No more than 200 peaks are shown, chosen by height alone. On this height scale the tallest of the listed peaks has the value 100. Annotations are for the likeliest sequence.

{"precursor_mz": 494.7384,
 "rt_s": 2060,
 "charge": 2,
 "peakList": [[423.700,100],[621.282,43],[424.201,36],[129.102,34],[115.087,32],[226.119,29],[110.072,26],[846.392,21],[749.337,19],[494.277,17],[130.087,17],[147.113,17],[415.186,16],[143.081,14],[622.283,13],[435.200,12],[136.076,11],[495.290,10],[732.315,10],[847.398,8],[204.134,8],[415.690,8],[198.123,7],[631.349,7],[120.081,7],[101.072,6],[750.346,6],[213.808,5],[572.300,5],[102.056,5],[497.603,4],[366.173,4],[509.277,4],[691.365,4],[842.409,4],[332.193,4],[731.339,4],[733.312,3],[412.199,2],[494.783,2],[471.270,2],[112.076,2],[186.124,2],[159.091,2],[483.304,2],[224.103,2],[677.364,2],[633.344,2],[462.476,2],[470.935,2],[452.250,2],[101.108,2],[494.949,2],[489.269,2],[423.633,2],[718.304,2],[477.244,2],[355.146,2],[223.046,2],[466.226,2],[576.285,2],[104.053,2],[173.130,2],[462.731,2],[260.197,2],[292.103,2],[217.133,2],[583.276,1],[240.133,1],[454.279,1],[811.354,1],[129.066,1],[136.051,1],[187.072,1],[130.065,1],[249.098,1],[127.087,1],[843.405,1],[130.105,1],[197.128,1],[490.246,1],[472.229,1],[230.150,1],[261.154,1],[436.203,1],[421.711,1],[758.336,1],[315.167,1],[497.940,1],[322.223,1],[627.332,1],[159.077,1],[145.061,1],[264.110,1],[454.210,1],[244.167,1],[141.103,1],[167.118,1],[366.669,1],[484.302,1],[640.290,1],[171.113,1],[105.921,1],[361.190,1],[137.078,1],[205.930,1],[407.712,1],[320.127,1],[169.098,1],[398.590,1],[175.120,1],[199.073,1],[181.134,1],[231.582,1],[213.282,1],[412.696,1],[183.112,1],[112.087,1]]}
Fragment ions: 147.11 -> y1 +K | 204.13 -> y2 +G | 332.19 -> y3 +Q | 435.20 -> y4 +C | 621.28 -> y5 +W | 749.34 -> y6 +Q | 846.39 -> y7 +P | 423.70 -> y7 2+ | 143.08 -> b2 +AA | 240.13 -> b3 +P | 129.10 -> y1-H2O | 130.09 -> y1-NH3 | 186.12 -> y2-H2O | 315.17 -> y3-NH3 | 732.32 -> y6-NH3 | 415.19 -> y7-NH3 2+ | 115.09 -> a2 | 141.10 -> int. AP-CO | 169.10 -> int. AP | 198.12 -> int. PQ-CO | 226.12 -> int. PQ | 412.20 -> int. PQW | 101.07 -> Imm-Q | 101.11 -> Imm-K | 159.09 -> Imm-W | 130.11 -> y1-H2O isotope | 415.69 -> y7-NH3 2+ isotope | 424.20 -> y7 2+ isotope | 436.20 -> y4 isotope | 622.28 -> y5 isotope | 733.31 -> y6-NH3 isotope | 750.35 -> y6 isotope | 847.40 -> y7 isotope
First choice: AAPQWCQGK
Confidence: 99%
Calculated mass: 987.4596 Da; Precursor mass error: +2.6 ppm; Intensity explained: 69%; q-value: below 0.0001; Protein's organism: Mus musculus; Measured neutral mass: 987.462 Da; Order taken from the database: none

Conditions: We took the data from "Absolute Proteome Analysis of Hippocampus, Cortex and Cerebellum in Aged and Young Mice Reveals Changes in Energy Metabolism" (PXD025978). The sample material stems from Mus musculus. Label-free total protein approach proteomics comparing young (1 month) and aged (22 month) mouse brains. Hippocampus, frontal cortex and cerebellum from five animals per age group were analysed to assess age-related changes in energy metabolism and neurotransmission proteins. The proteins had been digested by trypsin. Instrument = Q Exactive HF; fragmentation = HCD.